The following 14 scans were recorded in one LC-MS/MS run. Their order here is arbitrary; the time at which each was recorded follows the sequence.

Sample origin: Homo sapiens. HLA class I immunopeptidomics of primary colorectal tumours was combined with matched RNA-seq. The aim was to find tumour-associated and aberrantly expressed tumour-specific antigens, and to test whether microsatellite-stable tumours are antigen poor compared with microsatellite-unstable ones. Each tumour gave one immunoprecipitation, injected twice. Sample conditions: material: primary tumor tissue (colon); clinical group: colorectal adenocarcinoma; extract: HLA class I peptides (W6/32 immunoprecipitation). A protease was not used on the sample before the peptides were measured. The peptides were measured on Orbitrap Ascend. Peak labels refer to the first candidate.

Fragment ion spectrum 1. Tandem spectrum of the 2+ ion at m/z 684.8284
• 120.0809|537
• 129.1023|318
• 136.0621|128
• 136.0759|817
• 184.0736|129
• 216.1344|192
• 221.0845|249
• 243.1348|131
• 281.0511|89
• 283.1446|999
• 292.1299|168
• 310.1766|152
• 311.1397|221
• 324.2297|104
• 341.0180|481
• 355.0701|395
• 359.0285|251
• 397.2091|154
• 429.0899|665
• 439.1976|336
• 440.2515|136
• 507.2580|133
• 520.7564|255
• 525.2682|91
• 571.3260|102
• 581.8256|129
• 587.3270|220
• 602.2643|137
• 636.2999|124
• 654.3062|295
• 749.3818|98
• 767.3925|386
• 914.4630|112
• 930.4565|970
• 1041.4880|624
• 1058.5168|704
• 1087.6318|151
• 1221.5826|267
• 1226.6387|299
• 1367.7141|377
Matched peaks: 120.08 is F immonium; 136.08 is Y immonium; 216.13 is internal SK; 243.13 is internal LE; 283.14 is a2; 292.13 is internal YQ; 310.18 is y2; 311.14 is b2; 397.21 is y3; 439.20 is b3; 507.26 is y4-H2O; 520.76 is y8-H2O++; 525.27 is y4; 602.26 is b4; 636.30 is y5-H2O; 654.31 is y5; 749.38 is y6-H2O; 767.39 is y6; 930.46 is y7; 1058.52 is y8; 1221.58 is y9
ID: FYQYLEQSKY
Conf.: 0.99
Recorded at 72.4 min

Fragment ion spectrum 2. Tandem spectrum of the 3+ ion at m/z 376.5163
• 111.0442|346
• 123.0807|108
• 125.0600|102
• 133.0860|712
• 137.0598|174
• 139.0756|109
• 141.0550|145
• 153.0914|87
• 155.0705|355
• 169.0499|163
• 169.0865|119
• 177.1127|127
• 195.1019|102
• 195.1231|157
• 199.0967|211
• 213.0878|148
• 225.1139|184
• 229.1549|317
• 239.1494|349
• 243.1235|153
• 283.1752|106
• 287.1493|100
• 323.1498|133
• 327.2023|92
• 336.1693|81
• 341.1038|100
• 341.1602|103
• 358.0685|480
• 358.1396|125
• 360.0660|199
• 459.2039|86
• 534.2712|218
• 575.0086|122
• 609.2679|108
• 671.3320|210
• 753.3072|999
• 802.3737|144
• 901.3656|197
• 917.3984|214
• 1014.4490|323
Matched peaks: 336.17 is y5++; 459.20 is y7++; 534.27 is y4; 671.33 is y5; 802.37 is y6; 917.40 is y7; 1014.45 is y8
ID: LPDMHMRDL
Conf.: 0.99
Recorded at 70.3 min

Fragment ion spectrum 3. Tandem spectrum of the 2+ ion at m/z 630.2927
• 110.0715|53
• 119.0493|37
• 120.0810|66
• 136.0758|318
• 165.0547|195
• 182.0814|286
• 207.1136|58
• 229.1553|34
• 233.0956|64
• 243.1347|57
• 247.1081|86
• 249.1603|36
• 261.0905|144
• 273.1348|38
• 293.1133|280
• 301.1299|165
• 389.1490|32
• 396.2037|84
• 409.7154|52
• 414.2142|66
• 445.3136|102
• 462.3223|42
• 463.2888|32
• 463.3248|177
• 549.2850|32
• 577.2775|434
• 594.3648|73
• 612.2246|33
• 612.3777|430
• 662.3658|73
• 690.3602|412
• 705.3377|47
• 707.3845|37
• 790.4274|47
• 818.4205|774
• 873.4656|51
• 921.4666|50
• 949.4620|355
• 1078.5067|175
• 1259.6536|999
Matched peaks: 110.07 is H immonium; 136.08 is Y immonium; 182.08 is y1; 233.10 is internal ME-CO; 261.09 is internal ME; 273.13 is a2; 293.11 is y2-H2O; 301.13 is b2; 389.15 is internal QME; 396.20 is b3-H2O; 409.72 is b6++; 414.21 is b3; 549.29 is a4; 577.28 is b4; 662.37 is a5; 690.36 is b5; 790.43 is a6; 818.42 is b6; 921.47 is a7; 949.46 is b7; 1078.51 is b8
ID: HYLYIQMEY
Conf.: 0.99
Recorded at 90.8 min

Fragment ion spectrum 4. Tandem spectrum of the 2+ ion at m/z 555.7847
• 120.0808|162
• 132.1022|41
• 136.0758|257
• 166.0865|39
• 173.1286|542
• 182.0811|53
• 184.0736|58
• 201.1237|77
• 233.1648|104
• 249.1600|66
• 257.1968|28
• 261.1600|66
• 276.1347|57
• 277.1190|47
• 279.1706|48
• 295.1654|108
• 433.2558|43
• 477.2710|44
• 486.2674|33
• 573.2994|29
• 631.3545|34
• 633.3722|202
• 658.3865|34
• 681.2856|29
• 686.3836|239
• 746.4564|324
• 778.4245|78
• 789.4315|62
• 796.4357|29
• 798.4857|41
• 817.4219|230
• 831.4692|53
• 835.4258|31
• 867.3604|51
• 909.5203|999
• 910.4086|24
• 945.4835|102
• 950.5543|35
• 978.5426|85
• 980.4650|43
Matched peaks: 120.08 is F immonium; 166.09 is y1; 276.13 is y2-H2O; 277.12 is y2-NH3; 486.27 is b4; 573.30 is b5; 658.39 is a6; 686.38 is b6; 789.43 is a7; 817.42 is b7; 945.48 is b8
ID: RTLDSLMQF
Conf.: 0.99
Likely also present: SLYIRPTFI (2+), giving 132.10 is y1; 201.12 is b2; 279.17 is y2; 477.27 is b4; 633.37 is b5; 746.46 is y6; 831.47 is b7; 909.52 is y7; 978.54 is b8
Recorded at 96.3 min

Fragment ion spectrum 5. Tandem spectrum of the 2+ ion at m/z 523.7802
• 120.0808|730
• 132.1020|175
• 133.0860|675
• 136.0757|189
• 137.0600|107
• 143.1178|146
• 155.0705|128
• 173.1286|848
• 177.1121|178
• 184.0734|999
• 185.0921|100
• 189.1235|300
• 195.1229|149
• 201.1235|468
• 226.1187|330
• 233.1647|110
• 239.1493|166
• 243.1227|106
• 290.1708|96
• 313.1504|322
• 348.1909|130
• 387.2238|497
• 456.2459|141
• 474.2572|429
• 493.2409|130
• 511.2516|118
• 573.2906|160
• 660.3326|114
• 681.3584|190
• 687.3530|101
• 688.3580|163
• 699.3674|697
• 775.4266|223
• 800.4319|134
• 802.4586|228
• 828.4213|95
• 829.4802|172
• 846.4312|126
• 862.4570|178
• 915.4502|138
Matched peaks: 120.08 is F immonium; 132.10 is y1; 173.13 is a2; 185.09 is internal SP; 189.12 is y2; 201.12 is b2; 226.12 is internal PQ; 290.17 is y3; 313.15 is internal PQS; 348.19 is b3; 387.22 is y4; 456.25 is y5-H2O; 474.26 is y5; 511.25 is internal PQSPT; 660.33 is b6; 681.36 is y7-H2O; 699.37 is y7; 828.42 is y8-H2O; 846.43 is y8; 915.45 is b9
ID: SLFPQSPTGL
Conf.: 0.99
Recorded at 96.8 min

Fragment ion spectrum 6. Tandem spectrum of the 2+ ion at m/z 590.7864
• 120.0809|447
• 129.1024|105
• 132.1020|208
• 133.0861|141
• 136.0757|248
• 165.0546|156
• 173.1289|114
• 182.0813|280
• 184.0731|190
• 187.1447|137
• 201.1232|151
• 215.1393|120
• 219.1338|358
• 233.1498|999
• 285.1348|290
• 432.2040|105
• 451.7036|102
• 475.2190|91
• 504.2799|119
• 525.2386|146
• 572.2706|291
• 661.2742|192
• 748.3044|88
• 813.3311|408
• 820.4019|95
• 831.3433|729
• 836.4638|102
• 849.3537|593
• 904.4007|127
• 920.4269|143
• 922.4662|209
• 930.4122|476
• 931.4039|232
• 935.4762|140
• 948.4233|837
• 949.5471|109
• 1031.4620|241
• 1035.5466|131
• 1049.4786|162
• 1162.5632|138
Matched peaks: 120.08 is F immonium; 132.10 is y1; 173.13 is internal TV-CO; 201.12 is internal TV; 215.14 is y2-H2O; 233.15 is y2; 285.13 is b2; 432.20 is b3; 525.24 is b9++; 661.27 is b5; 748.30 is b6; 831.34 is b7-H2O; 849.35 is b7; 920.43 is a8; 930.41 is b8-H2O; 931.40 is b8-NH3; 948.42 is b8; 1031.46 is b9-H2O; 1049.48 is b9
ID: FHFNDSTVTL
Conf.: 0.99
Recorded at 86.1 min

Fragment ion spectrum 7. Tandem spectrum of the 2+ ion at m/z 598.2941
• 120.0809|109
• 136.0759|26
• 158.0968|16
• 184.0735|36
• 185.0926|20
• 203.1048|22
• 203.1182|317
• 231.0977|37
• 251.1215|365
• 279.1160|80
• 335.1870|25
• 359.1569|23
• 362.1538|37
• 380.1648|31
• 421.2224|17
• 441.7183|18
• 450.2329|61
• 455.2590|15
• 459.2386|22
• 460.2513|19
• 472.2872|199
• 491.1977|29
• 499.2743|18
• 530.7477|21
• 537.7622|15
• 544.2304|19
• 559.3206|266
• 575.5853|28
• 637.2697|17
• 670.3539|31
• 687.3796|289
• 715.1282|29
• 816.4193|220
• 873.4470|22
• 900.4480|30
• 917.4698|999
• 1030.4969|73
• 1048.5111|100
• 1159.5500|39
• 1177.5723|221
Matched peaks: 120.08 is F immonium; 185.09 is internal SP; 203.10 is internal TE-CO; 231.10 is internal TE; 251.12 is a2; 279.12 is b2; 335.19 is y6-H2O++; 359.16 is internal TEQ; 362.15 is b3-H2O; 380.16 is b3; 450.23 is y8-H2O++; 455.26 is y4-NH3; 459.24 is y8++; 472.29 is y4; 491.20 is b4-H2O; 530.75 is b9-H2O++; 559.32 is y5; 637.27 is b5; 670.35 is y6-NH3; 687.38 is y6; 816.42 is y7; 900.45 is y8-NH3; 917.47 is y8; 1030.50 is y9-H2O; 1048.51 is y9
ID: FMTEQSPTRV
Conf.: 0.99
Recorded at 48.1 min

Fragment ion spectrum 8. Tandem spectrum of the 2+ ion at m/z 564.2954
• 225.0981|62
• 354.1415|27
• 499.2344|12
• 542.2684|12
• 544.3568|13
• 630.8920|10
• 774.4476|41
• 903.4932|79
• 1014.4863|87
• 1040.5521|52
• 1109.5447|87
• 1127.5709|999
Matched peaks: 225.10 is b2; 354.14 is b3; 544.36 is y4; 774.45 is y6; 903.49 is y7; 1040.55 is y8
ID: SHETEQKRL
Conf.: 0.99
Recorded at 10.6 min

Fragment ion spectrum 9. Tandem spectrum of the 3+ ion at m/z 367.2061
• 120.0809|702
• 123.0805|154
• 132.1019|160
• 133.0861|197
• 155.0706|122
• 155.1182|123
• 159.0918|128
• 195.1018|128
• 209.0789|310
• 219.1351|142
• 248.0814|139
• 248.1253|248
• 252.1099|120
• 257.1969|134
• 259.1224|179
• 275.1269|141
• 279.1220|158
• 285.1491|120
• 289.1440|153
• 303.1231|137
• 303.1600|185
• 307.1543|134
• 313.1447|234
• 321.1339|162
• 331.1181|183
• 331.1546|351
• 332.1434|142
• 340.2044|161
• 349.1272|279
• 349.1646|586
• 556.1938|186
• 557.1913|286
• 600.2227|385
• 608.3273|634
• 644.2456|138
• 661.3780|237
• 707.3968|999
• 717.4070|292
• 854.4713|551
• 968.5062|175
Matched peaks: 120.08 is F immonium; 132.10 is y1; 248.13 is b4++; 252.11 is b2; 321.13 is b3-H2O; 608.33 is b5; 707.40 is b6; 854.47 is b7; 968.51 is b8
ID: NHSRIVFNL
Conf.: 0.99
Recorded at 73.3 min

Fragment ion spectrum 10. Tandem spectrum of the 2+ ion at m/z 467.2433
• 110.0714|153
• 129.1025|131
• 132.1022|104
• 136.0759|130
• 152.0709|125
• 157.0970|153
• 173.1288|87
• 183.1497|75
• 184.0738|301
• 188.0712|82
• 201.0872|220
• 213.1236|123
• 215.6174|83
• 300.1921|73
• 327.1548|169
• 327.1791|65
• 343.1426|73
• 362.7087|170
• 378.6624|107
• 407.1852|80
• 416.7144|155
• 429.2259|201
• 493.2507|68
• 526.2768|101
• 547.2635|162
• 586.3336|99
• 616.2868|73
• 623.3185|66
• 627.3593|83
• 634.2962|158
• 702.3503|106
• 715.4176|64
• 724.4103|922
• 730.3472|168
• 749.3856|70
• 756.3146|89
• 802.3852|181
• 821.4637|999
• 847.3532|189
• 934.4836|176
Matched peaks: 110.07 is H immonium; 132.10 is y1; 157.10 is a2; 300.19 is y3; 547.26 is b5; 616.29 is b6-H2O; 634.30 is b6; 802.39 is b8
ID: SPPHQSPAL
Conf.: 0.99
Recorded at 30.8 min

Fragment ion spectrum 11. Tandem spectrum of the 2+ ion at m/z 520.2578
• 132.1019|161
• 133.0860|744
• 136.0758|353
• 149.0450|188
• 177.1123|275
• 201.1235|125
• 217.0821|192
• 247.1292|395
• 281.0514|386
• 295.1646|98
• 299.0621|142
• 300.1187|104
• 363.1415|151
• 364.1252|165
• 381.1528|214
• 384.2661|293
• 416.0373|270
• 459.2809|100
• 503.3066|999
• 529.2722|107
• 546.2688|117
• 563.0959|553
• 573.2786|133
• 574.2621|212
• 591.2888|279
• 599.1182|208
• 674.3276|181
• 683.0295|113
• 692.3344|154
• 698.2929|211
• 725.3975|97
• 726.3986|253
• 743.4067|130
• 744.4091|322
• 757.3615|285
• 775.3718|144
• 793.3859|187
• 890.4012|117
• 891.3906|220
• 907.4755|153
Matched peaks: 132.10 is y1; 247.13 is y2; 363.14 is b3-H2O; 364.13 is b3-NH3; 381.15 is b3; 573.28 is b5-H2O; 574.26 is b5-NH3; 591.29 is b5; 674.33 is b6-H2O; 692.33 is b6; 775.37 is b7-H2O; 793.39 is b7; 890.40 is b8-H2O; 891.39 is b8-NH3
ID: QHDPLTTDL
Conf.: 0.99
Recorded at 61.0 min

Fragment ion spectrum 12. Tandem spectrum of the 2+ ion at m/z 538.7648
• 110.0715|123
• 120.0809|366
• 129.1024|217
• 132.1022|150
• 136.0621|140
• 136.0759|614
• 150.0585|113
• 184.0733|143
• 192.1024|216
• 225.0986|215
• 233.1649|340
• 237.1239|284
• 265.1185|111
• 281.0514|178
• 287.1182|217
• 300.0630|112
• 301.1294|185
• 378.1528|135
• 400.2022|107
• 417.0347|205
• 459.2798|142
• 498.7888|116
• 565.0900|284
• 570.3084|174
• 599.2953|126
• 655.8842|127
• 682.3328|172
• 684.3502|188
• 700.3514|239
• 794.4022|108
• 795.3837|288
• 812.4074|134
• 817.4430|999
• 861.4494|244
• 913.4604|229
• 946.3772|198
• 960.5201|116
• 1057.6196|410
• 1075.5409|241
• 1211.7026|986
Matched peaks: 110.07 is H immonium; 136.08 is Y immonium; 150.06 is y1; 237.12 is a2; 265.12 is b2; 287.12 is y2; 400.20 is y3; 570.31 is y5; 684.35 is y6; 795.38 is y7-NH3; 812.41 is y7; 913.46 is y8
ID: YTQNGILHM
Conf.: 0.99
Recorded at 67.4 min

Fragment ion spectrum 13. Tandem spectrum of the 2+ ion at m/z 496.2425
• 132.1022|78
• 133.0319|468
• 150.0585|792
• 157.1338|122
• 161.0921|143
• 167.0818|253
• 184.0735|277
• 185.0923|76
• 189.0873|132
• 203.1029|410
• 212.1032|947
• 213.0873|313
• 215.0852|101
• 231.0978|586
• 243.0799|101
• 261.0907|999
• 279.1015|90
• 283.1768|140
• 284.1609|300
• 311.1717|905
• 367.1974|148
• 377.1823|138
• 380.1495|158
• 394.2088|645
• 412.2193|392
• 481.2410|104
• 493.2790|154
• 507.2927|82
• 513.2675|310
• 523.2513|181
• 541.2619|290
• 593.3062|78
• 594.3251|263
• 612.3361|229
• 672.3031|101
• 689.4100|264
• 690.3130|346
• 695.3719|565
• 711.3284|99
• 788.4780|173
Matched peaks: 150.06 is y1; 161.09 is a2; 189.09 is b2; 261.09 is y2-H2O; 279.10 is y2; 284.16 is b3-H2O; 311.17 is internal PNV; 380.15 is y3; 412.22 is internal SIPN; 513.27 is b5; 541.26 is internal PNVTE; 594.33 is b6-H2O; 612.34 is b6; 672.30 is y6-H2O; 690.31 is y6; 695.37 is b7-H2O
ID: TSIPNVTEM
Conf.: 0.99
Recorded at 76.0 min

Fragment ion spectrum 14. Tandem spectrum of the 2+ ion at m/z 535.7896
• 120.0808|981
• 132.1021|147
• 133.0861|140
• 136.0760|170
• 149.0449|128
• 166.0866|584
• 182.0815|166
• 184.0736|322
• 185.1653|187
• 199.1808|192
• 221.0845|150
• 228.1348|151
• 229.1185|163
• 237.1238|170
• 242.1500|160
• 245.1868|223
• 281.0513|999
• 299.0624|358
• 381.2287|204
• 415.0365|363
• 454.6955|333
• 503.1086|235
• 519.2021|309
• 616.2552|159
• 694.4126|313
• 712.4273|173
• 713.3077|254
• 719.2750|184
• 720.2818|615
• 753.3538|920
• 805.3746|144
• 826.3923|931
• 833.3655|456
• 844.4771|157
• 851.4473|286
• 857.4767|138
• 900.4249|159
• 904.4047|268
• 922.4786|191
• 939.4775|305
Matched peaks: 120.08 is F immonium; 132.10 is y1; 245.19 is y2; 519.20 is b4; 616.26 is b5; 713.31 is b6; 826.39 is b7; 939.48 is b8
ID: M[Oxidation]HSFPPLLL
Conf.: 0.99
Recorded at 105.6 min